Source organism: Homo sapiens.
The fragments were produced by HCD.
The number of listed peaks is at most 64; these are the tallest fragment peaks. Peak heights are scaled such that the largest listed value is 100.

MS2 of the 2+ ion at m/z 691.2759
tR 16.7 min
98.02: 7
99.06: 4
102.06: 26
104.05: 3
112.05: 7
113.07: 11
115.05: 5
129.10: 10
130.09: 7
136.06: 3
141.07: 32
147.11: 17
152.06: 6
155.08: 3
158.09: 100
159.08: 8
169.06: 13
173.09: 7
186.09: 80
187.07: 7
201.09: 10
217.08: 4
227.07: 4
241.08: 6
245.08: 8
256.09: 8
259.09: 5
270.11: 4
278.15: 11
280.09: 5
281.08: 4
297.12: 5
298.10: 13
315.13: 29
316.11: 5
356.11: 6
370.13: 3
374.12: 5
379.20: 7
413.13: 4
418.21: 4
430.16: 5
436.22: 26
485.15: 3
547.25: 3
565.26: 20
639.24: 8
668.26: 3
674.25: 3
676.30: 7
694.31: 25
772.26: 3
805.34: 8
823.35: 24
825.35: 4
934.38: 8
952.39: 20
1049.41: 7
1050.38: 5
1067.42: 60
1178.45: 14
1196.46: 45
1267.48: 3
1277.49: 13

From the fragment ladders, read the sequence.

The precursor appears at m/z 691.2759 with charge 2+; its neutral mass is 1380.537 Da.

Stepping through the y ions from the C-terminus, beginning from water plus a proton (19.018):
y1 147.11: +128.09 = K
y2 278.15: +131.04 = M
y3 379.20: +101.05 = T
y4 436.22: +57.02 = G
y5 565.26: +129.04 = E
y6 694.31: +129.05 = E
y7 823.35: +129.04 = E
y8 952.39: +129.04 = E
y9 1067.42: +115.03 = D
y10 1196.46: +129.04 = E
Step from the final y ion to the whole peptide (MH+): 185.08 = a gap that could be A + N, or G + Q

Series: b; read from: N-terminus; start: a proton (1.007):
b2 186.09: +185.08 = a gap that could be A + N, or G + Q
b3 315.13: +129.04 = E
b4 430.16: +115.03 = D

Reading, N- to C-terminus: <185.08>EDEEEEGTMK (unresolved stretches are given as masses).

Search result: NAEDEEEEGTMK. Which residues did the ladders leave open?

185.08: NA, 185.080 by calculation
Whole peptide: calculated 1380.535 Da, measured 1380.537.

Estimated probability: 0.99
Matched peaks:
- y1, 147.11
- y2, 278.15
- y3, 379.20
- y4, 436.22
- y5, 565.26
- y6, 694.31
- y7, 823.35
- y8, 952.39
- y9, 1067.42
- y10, 1196.46
- b2, 186.09
- b3, 315.13
- b4, 430.16
- y1-H2O, 129.10
- y1-NH3, 130.09
- y4-H2O, 418.21
- y5-H2O, 547.25
- y6-H2O, 676.30
- y7-H2O, 805.34
- y8-H2O, 934.38
- y9-H2O, 1049.41
- y9-NH3, 1050.38
- y10-H2O, 1178.45
- b2-NH3, 169.06
- b3-H2O, 297.12
- b3-NH3, 298.10
- b4-NH3, 413.13
- a2, 158.09
- int GT-H2O, 141.07
- int GT, 159.08
- int AE-CO, 173.09
- int EG, 187.07
- int AE, 201.09
- int ED-CO, 217.08
- int ED-H2O, 227.07
- int EE-H2O, 241.08
- int ED, 245.08
- int EE, 259.09
- int AED, 316.11
- int EDE-H2O, 356.11
- int EDE, 374.12
- imm(E), 102.06
- imm(M), 104.05